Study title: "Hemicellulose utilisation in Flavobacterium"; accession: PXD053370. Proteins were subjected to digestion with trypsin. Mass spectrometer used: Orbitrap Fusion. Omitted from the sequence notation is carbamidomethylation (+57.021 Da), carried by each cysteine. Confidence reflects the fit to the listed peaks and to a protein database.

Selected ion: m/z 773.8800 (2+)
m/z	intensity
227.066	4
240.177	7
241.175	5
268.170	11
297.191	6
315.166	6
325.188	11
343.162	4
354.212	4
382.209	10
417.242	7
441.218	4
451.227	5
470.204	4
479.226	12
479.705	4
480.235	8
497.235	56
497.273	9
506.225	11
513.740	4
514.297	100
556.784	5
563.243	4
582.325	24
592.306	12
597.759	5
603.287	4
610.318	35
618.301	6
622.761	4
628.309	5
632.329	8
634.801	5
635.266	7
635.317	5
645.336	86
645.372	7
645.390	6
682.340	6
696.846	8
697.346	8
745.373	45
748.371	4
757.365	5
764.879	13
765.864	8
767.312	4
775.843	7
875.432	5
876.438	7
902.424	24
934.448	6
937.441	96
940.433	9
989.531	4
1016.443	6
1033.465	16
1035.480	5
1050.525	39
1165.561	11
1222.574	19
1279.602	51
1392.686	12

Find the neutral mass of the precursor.
From (m/z − 1.00728) × 2 we get 1545.745 Da.

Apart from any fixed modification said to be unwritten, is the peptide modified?
Nope.

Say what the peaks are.
| m/z | ion |
|---|---|
| 417.24 | y3 +LER |
| 514.30 | y4 +P |
| 645.34 | y5 +M |
| 937.44 | y7 +YE |
| 1050.53 | y8 +L |
| 1165.56 | y9 +D |
| 1222.57 | y10 +G |
| 1279.60 | y11 +G |
| 1392.69 | y12 +I |
| 696.85 | y12(2+) |
| 745.37 | y13(2+) +P |
| 268.17 | b3 +GPI |
| 325.19 | b4 +G |
| 382.21 | b5 +G |
| 497.24 | b6 +D |
| 610.32 | b7 +L |
| 902.42 | b9 +YE |
| 1033.47 | b10 +M |
| 497.27 | y4-NH3 |
| 628.31 | y5-NH3 |
| 757.37 | y6-NH3 |
| 603.29 | y10-NH3(2+) |
| 479.23 | b6-H2O |
| 592.31 | b7-H2O |
| 297.19 | a4 |
| 354.21 | a5 |
| 582.33 | a7 |
| 764.88 | precursor-H2O(2+) |
| 343.16 | internal IGGD |
| 697.35 | y12(2+) isotope |

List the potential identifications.
GPIGGDLYEMPLER [0.99]

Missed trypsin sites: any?
Zero missed sites.

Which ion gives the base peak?
Peak m/z 514.297 -> y4: the last 4 residues (PLER), charge 1+.

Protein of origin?
ATP synthase subunit alpha (atpA, A0A246GBM0, Flavobacterium columnare), residues 120 to 133; the same sequence is also encoded elsewhere (other genes: 1).

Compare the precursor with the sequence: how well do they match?
Since the calculated m/z is 773.8821, the error works out to -2.8 ppm.